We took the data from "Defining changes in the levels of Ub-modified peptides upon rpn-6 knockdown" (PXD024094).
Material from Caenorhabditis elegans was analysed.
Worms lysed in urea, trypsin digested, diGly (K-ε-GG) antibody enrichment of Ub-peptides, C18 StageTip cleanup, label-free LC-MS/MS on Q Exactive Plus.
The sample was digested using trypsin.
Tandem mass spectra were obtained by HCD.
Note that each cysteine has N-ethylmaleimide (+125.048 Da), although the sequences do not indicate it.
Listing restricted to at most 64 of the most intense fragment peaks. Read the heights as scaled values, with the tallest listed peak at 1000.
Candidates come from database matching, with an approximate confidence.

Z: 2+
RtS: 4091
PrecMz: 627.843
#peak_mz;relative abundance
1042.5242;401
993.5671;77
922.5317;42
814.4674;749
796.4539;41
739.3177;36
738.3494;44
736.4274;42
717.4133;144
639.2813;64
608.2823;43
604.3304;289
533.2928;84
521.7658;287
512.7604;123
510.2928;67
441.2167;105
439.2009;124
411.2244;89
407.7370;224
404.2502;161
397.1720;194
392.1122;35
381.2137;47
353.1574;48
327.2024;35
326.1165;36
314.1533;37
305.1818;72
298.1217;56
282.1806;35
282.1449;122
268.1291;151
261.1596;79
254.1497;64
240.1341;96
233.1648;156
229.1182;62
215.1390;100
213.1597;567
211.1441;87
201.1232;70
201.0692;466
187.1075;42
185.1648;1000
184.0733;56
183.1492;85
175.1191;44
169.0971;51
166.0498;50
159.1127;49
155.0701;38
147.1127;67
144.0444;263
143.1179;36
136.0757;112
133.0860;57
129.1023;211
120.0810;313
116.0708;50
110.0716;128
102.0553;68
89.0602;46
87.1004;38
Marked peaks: 147.1127 = y1 | 305.1818 = y3 | 404.2502 = y4 | 533.2928 = y5 | 604.3304 = y6 | 717.4133 = y7 | 814.4674 = y8 | 407.7370 = y8++ | 1042.5242 = y9 | 521.7658 = y9++ | 213.1597 = b2 | 441.2167 = b3 | 129.1023 = y1-H2O | 796.4539 = y8-H2O | 512.7604 = y9-H2O++ | 185.1648 = a2 | 183.1492 = int(PI-CO) | 201.1232 = int(EV-CO) | 211.1441 = int(PI) | 229.1182 = int(EV) | 282.1806 = int(PIA) | 298.1217 = int(CP-CO) | 326.1165 = int(CP) | 411.2244 = int(PIAE) | 439.2009 = int(ICP) | 510.2928 = int(PIAEV) | 102.0553 = imm. E
Peptide: VICPIAEVGTK, confident
Organism: Caenorhabditis elegans
Observed mass: 1253.671 Da
Stretches of unproven order: V1-I2, G9-T10